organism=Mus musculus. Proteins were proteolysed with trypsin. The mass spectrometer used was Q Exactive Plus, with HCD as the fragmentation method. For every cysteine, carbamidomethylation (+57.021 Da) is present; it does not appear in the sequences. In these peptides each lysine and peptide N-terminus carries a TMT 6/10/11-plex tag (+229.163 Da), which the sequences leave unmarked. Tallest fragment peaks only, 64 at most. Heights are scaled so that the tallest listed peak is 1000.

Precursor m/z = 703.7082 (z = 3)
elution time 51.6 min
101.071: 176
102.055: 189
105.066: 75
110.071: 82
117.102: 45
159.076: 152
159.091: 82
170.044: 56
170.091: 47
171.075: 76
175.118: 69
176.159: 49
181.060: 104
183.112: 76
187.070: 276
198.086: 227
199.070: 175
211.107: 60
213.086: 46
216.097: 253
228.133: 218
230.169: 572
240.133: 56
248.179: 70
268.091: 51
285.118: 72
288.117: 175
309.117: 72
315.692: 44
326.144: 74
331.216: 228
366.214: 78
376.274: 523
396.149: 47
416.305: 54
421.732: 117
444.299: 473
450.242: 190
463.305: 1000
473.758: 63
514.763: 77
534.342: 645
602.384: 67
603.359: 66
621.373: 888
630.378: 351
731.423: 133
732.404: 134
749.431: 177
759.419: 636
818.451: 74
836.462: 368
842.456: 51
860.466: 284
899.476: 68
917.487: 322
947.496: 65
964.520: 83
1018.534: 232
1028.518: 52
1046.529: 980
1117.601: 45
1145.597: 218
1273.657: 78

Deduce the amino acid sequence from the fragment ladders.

The precursor at m/z 703.7082 with charge 3+ has a neutral mass of 2108.103 Da.

Series: y; read from: C-terminus; start: water plus a proton (19.018):
y1 376.274: +357.256 = K(+229.16)
y2 463.305: +87.031 = S
y3 534.342: +71.037 = A
y4 621.373: +87.031 = S
y5 749.431: +128.058 = Q
y6 836.462: +87.031 = S
y7 964.520: +128.058 = Q
The whole peptide (MH+) lies 1144.59 above the last y ion, matching a stretch of undetermined residues

b fragments, read from the N-terminus, starting with one proton (1.007):
b1 331.216: +330.209 = T with the terminal +229.16
b2 444.299: +113.083 = L/I
b3 630.378: +186.079 = W
b4 759.419: +129.041 = E
b5 860.466: +101.047 = T
b6 917.487: +57.021 = G
b7 1046.529: +129.042 = E
b8 1145.597: +99.068 = V
b9 1273.657: +128.060 = Q

With a calculated mass of 2108.116 Da, TLWETGEVQSQSASK is the matched peptide. Caveat: nothing in these steps tells L from I.

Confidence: 99%
Labelled peaks:
| m/z | ion |
|---|---|
| 101.071 | imm Q |
| 102.055 | imm E |
| 159.076 | int. TG |
| 159.091 | imm W |
| 187.070 | int. GE |
| 198.086 | int. QS-18 |
| 216.097 | int. QS |
| 228.133 | int. VQ |
| 230.169 | tag ion |
| 288.117 | int. ETG |
| 331.216 | b1 |
| 366.214 | y5-18^2 |
| 376.274 | y1 |
| 416.305 | a2 |
| 444.299 | b2 |
| 463.305 | y2 |
| 473.758 | y7-18^2 |
| 534.342 | y3 |
| 602.384 | a3 |
| 603.359 | y4-18 |
| 621.373 | y4 |
| 630.378 | b3 |
| 731.423 | y5-18 |
| 732.404 | y5-17 |
| 749.431 | y5 |
| 759.419 | b4 |
| 818.451 | y6-18 |
| 836.462 | y6 |
| 842.456 | b5-18 |
| 860.466 | b5 |
| 899.476 | b6-18 |
| 917.487 | b6 |
| 947.496 | y7-17 |
| 964.520 | y7 |
| 1018.534 | a7 |
| 1028.518 | b7-18 |
| 1046.529 | b7 |
| 1117.601 | a8 |
| 1145.597 | b8 |
| 1273.657 | b9 |